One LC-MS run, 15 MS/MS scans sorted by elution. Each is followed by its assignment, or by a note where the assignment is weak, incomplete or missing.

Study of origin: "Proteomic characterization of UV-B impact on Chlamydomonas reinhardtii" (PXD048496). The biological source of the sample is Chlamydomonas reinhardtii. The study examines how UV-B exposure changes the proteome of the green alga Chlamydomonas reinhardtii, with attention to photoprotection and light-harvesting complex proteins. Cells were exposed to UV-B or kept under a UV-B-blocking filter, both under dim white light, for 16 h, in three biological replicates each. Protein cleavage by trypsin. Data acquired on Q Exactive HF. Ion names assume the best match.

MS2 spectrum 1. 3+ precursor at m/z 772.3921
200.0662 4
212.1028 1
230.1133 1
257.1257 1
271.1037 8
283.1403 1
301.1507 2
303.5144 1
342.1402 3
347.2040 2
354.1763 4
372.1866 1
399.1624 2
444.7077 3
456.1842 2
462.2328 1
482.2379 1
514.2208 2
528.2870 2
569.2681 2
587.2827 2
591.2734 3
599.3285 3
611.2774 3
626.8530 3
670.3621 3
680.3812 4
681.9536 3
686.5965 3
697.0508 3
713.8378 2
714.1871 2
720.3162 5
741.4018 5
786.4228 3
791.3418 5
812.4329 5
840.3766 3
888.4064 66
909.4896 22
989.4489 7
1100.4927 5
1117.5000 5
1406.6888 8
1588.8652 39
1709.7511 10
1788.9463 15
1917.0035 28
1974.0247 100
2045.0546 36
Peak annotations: y6 at 528.2870, y7 +A at 599.3285, y8 +A at 670.3621, y9 +A at 741.4018, y10 +A at 812.4329, y11 +P at 909.4896, y18 at 1588.8652, y20 +AE at 1788.9463, y22 +GA at 1917.0035, y23 +G at 1974.0247, y24 +A at 2045.0546, b3 +[Formyl]-GGG at 200.0662, b4 +A at 271.1037, b5 +A at 342.1402, b6 +G at 399.1624, b7 +G at 456.1842, b15++ at 611.2774, y18-NH3++ at 786.4228, int. GGAA at 257.1257
Proposed peptide: [Formyl]-GGGAAGGAAEPRPSGGKPAAAAGGAAPR, probability 60%
Observed mass: 2314.154 Da

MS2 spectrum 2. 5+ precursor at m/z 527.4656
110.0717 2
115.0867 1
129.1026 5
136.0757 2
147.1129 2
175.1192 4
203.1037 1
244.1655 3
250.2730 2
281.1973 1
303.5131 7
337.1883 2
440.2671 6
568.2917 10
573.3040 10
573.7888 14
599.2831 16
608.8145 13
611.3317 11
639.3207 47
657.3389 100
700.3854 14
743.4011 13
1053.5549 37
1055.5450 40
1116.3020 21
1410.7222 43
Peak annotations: y1 +R at 175.1192, y4 +PPA at 440.2671, y12++ at 573.3040, y13++ +A at 608.8145, y14++ +P at 657.3389, y15 +P at 1410.7222, b6 at 568.2917, b7 +A at 639.3207, a7 at 611.3317, imm Y at 136.0757
Proposed peptide: GRPEGAAPSSGSAPPPASGGGGAYRPPAR at M+1, probability 90%
Modified residues: none
Chemical formula: C111H174N38O37
Calculated monoisotopic mass: 2631.2902 Da
Observed mass: 2632.292 Da (M+1 peak)
Order taken from the database: G1-A6, P8-P14, S18-R25, P26-A28

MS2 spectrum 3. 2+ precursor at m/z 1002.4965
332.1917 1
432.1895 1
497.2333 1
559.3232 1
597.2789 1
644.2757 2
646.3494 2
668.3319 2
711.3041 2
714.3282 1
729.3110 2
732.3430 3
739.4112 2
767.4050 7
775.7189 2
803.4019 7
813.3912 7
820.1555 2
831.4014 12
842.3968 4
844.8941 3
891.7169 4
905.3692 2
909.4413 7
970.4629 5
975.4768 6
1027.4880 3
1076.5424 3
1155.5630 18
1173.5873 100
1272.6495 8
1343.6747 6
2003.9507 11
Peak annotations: y3 +QGK at 332.1917, y5 +NI at 559.3232, y6 +S at 646.3494, y10 at 975.4768, y11 +T at 1076.5424, y12 +P at 1173.5873, y13 +V at 1272.6495, y14 +A at 1343.6747, b7 at 732.3430, b8 +V at 831.4014, y12-H2O at 1155.5630, b5-NH3 at 497.2333, b6-NH3 at 644.2757, b7-CH4SO at 668.3319, b7-H2O at 714.3282, b8-CH4SO at 767.4050, b8-H2O at 813.3912, a8 at 803.4019, int. VNM[Oxidation]A at 432.1895
Proposed peptide: [Formyl]-KSGVNM[Oxidation]AVPTGGSQSNIQGK, probability 40%
Observed mass: 2002.978 Da

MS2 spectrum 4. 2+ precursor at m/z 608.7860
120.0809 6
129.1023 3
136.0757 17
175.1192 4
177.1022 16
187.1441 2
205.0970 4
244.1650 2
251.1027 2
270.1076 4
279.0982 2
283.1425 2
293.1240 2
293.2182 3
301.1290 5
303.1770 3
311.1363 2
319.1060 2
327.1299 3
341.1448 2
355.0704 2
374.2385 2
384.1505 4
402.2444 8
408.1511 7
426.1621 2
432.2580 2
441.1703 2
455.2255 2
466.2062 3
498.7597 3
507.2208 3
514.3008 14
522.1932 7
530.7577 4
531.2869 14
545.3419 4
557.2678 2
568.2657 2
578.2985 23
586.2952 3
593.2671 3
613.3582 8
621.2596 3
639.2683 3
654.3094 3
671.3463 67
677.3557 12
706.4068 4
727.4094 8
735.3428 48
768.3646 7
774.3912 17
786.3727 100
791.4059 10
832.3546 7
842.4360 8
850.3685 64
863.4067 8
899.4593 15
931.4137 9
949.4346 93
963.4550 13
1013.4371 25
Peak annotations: y3 +NIK at 374.2385, y5 +GM[Oxidation] at 578.2985, y6 +V at 677.3557, y7 +N at 791.4059, y9 +GD at 963.4550, y10++ +P at 530.7577, b4 at 311.1363, b5 +D at 426.1621, b7 +NV at 639.2683, y1-H2O at 129.1023, y5-CH4SO at 514.3008, y7-CH4SO at 727.4094, y8-CH4SO at 842.4360, y9-CH4SO at 899.4593, y10-CH4SO++ at 498.7597, b4-H2O at 293.1240, b5-H2O at 408.1511, b6-H2O at 522.1932, b7-H2O at 621.2596
Proposed peptide: [Formyl]-AGPGDNVGM[Oxidation]NIK, probability 35%
Observed mass: 1215.557 Da

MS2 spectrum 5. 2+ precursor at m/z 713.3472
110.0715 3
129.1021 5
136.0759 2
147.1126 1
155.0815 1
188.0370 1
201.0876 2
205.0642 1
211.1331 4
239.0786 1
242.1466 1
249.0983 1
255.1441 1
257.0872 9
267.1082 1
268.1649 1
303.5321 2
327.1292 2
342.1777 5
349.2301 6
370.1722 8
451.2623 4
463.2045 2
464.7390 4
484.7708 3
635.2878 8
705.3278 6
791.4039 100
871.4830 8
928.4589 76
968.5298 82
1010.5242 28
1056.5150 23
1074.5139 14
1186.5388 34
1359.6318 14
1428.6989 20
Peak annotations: y3 +YIR at 451.2623, y6 +PNE at 791.4039, y7 +H at 928.4589, y7++ at 464.7390, y8 +Q at 1056.5150, b2 +[Formyl]-NN at 257.0872, b3 +L at 370.1722, b5 +QH at 635.2878, b2-H2O at 239.0786, a3 at 342.1777, imm H at 110.0715, imm Y at 136.0759
Proposed peptide: [Formyl]-NNLQHPNEYIR, probability 90%
Modified residues: formylation on the N-terminus
Chemical formula: C61H92N20O20
Calculated monoisotopic mass: 1424.6797 Da
Observed mass: 1424.680 Da
Order taken from the database: N1-N2, P6-E8, Y9-R11

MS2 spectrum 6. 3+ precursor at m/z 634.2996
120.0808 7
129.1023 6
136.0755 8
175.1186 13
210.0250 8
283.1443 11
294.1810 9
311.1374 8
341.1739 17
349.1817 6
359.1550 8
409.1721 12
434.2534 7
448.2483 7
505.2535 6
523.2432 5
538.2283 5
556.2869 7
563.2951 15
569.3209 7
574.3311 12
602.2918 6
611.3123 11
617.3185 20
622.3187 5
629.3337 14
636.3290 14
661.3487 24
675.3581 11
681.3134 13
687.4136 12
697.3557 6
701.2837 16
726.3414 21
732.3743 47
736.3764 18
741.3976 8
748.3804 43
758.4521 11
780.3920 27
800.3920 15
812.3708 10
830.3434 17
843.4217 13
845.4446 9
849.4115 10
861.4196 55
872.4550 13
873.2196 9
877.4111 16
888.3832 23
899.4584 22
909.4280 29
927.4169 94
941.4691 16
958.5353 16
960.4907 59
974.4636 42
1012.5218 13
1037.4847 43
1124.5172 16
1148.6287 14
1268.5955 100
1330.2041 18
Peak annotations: y1 +R at 175.1186, y3 +MK at 434.2534, y4 +E at 563.2951, y6 +NA at 748.3804, y7 +E at 877.4111, y8 +P at 974.4636, b6 at 697.3557, b6++ at 349.1817, b8 +DD at 927.4169, y5-NH3 at 617.3185, b8-H2O at 909.4280, imm Y at 136.0755
Proposed peptide: [Formyl]-VVYGHLDDPENAEMKR, probability 30%
Observed mass: 1899.877 Da

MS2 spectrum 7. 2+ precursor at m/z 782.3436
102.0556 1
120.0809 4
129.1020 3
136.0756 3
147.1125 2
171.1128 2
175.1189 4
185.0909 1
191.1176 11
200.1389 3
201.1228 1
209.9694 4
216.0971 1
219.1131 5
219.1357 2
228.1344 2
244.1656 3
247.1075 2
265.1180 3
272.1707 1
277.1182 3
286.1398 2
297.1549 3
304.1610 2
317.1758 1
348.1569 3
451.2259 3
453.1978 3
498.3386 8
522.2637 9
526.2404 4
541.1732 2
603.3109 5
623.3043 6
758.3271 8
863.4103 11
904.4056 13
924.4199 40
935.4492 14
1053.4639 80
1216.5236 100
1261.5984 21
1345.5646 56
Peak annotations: y1 +R at 175.1189, y2 +E at 304.1610, y3 +F at 451.2259, y4 +A at 522.2637, y8 at 924.4199, y9 +E at 1053.4639, y10 +Y at 1216.5236, y11 +E at 1345.5646, b2 +AF at 219.1131, b3 +E at 348.1569, a2 at 191.1176, int. FE at 277.1182, imm E at 102.0556, imm F at 120.0809, imm Y at 136.0756
Proposed peptide: AFEYED[Dehydrated]GFTAFER, probability 85%
Modified residues: dehydration on D6
Chemical formula: C73H94N16O23
Calculated monoisotopic mass: 1562.6678 Da
Observed mass: 1562.673 Da
Order taken from the database: A1-F2, D6-T9

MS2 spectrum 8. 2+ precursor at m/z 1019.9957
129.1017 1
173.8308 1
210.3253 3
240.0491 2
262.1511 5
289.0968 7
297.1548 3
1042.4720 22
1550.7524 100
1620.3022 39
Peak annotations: y2 +SR at 262.1511, y9 at 1042.4720, y15 at 1550.7524, b3 +AGC[Carbamidomethyl] at 289.0968
Proposed peptide: AGC[Carbamidomethyl]VVGPGAILSYGC[Carbamidomethyl]VVDSR at M+2, probability 60%
Observed mass: 2037.977 Da (M+2 peak)

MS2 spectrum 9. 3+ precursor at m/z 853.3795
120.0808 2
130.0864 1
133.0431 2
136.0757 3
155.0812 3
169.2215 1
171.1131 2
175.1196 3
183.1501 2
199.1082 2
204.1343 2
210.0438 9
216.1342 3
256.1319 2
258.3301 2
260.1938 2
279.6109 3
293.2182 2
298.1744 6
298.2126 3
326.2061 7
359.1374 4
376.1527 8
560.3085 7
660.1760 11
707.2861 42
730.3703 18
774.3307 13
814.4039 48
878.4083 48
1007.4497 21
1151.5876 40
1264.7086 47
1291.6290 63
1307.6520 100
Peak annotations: y2 +GK at 204.1343, y6 at 560.3085, y13 at 1291.6290, b2 +[Formyl]-GL at 199.1082, b3 +C[Carbamidomethyl] at 359.1374, b6 +SNF at 707.2861, y1-NH3 at 130.0864, a2 at 171.1131, int. TPG at 256.1319, imm F at 120.0808, imm C(cam) at 133.0431
Proposed peptide: [Formyl]-GLC[Carbamidomethyl]SNFLC[Carbamidomethyl]DATPGTEISM[Oxidation]TGPTGK, probability 40%
Observed mass: 2557.117 Da

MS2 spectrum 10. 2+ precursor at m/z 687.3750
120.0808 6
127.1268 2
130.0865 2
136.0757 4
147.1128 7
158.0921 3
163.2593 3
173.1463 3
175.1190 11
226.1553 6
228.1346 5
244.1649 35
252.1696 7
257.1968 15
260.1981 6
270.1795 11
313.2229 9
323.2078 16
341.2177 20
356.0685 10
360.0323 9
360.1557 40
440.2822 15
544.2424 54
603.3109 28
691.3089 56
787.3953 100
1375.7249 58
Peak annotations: y1 +K at 147.1128, y2 +P at 244.1649, y5 +PFD at 603.3109, y7 +PS at 787.3953, b2 +[Formyl]-LK at 270.1795, b3 +A at 341.2177, b4 +V at 440.2822, y1-NH3 at 130.0865, y2-H2O at 226.1553, b2-H2O at 252.1696, b3-H2O at 323.2078, a3 at 313.2229, int. PFD at 360.1557, imm F at 120.0808
Proposed peptide: [Formyl]-LKAVFPSPFDPK, probability 85%
Modified residues: formylation on the N-terminus
Chemical formula: C67H100N14O17
Calculated monoisotopic mass: 1372.7391 Da
Observed mass: 1372.735 Da
Order taken from the database: L1-K2, P6-S7, P8-D10

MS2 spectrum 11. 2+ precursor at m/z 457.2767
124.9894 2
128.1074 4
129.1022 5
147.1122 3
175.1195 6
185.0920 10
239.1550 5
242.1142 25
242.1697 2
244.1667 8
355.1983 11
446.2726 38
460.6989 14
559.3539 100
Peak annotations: y1 +R at 175.1195, y4 +ALS at 446.2726, y5 +L at 559.3539, b2 +[Formyl]-VG at 185.0920, b3 +G at 242.1142, b4 +L at 355.1983
Proposed peptide: [Formyl]-VGGLLALSR, probability 90%
Modified residues: formylation on the N-terminus
Chemical formula: C40H72N12O12
Calculated monoisotopic mass: 912.5393 Da
Observed mass: 912.539 Da
Order taken from the database: V1-G2, A6-S8

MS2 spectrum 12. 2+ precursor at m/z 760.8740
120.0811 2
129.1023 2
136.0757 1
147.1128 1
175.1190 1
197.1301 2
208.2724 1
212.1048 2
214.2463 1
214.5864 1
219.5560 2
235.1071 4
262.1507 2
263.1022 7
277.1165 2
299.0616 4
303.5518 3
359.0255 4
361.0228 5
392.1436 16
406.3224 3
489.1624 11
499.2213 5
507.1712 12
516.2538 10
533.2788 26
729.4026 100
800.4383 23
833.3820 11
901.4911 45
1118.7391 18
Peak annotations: y1 +R at 175.1190, y4 +PNF at 533.2788, y6 +PV at 729.4026, y7 +A at 800.4383, y8 +T at 901.4911, b2 +[Formyl]-SF at 263.1022, b3 +E at 392.1436, b4 +D at 507.1712, y4-NH3 at 516.2538, b4-H2O at 489.1624, a2 at 235.1071, int. PV at 197.1301, int. PN at 212.1048, int. FE at 277.1165, imm F at 120.0811
Proposed peptide: [Formyl]-SFEDLTAPVPNFR, probability 85%
Modified residues: formylation on the N-terminus
Chemical formula: C69H101N17O22
Calculated monoisotopic mass: 1519.7307 Da
Observed mass: 1519.733 Da
Order taken from the database: S1-F2, P8-V9, P10-F12

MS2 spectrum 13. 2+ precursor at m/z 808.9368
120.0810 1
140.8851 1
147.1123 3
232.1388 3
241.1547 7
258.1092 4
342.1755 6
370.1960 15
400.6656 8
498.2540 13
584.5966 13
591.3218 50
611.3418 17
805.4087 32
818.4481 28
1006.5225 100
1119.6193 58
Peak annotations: y2 +GR at 232.1388, y5 +PVY at 591.3218, y7 +QV at 818.4481, y9 +TS at 1006.5225, y10 +L at 1119.6193, b2 +[Formyl]-VL at 241.1547, b3 +E at 370.1960, b4 +Q at 498.2540, b5 +L at 611.3418, int. EQ at 258.1092
Proposed peptide: [Formyl]-VLEQLTSQVPVYGR, probability 90%
Modified residues: formylation on the N-terminus
Chemical formula: C72H117N19O23
Calculated monoisotopic mass: 1615.8570 Da
Observed mass: 1615.859 Da
Order taken from the database: V1-L2, T6-S7, Q8-V9, P10-Y12, G13-R14

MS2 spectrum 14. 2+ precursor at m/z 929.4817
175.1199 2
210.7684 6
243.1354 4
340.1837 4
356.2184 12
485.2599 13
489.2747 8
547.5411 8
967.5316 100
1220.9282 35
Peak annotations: y1 +R at 175.1199, y4 +SNL at 489.2747, y9 at 967.5316, b2 +[Formyl]-TL at 243.1354, b3 +L at 356.2184, b4 +E at 485.2599
Proposed peptide: [Formyl]-TLLEFC[Carbamidomethyl]VGPQPVSNLR, probability 40%
Observed mass: 1856.949 Da

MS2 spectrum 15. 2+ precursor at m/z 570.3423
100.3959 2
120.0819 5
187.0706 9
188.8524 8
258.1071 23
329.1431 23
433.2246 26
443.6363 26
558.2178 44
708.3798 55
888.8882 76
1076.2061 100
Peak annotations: none
Proposed peptide: none found
Observed mass: 1138.670 Da